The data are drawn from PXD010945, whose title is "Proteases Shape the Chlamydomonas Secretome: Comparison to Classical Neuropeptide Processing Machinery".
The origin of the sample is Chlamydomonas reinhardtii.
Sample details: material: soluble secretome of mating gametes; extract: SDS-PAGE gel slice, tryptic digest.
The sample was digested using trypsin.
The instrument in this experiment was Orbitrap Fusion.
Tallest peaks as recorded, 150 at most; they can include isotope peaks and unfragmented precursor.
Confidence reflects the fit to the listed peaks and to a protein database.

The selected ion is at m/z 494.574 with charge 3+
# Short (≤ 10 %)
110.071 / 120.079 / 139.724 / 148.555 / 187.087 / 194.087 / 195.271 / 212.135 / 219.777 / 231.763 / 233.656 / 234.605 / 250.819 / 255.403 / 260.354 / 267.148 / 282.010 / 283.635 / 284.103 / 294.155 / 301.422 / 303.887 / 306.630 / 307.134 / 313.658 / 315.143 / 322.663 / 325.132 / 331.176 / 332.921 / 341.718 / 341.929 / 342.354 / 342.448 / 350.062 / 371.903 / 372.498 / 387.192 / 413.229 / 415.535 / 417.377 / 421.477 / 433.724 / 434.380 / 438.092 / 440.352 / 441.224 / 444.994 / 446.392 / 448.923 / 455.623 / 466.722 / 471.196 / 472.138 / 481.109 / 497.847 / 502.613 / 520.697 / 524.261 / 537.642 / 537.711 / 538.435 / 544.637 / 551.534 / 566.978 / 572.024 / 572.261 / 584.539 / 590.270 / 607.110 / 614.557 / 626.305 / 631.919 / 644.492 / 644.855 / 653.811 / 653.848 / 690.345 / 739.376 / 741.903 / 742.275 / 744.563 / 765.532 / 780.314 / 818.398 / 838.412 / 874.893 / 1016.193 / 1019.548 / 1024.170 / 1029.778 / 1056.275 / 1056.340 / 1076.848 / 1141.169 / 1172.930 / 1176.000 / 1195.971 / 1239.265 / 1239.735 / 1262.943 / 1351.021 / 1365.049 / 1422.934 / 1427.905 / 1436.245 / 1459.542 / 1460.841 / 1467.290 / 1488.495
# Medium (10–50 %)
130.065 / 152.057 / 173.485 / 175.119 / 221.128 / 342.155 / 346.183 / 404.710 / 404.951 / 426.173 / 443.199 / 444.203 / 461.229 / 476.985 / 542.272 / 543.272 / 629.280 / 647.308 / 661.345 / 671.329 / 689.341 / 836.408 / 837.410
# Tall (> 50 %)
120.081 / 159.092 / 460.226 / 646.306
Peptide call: FGHVTFFWNGNR, probability 0.99
Elemental formula: C71H92N20O16
Share of listed intensity explained: 44%
Peak labels: y4 = 460.226; imm W = 159.092; imm F = 120.081; y5 = 646.306; y3 = 346.183; b6 = 689.341; b7 = 836.408; b7 isotope = 837.410; y5-NH3 = 629.280; y4-NH3 = 443.199; b6-H2O = 671.329; b3 = 342.155; a6 = 661.345; b5 = 542.272; y1 = 175.119; y5 isotope = 647.308; y4 isotope = 461.229; b6 isotope = 690.345; b4 = 441.224; b2-H2O = 187.087; a4 = 413.229; y5-NH3++ = 315.143; b7 2nd isotope = 838.412; GHV internal = 294.155; b7-H2O = 818.398; b5-H2O = 524.261; imm H = 110.071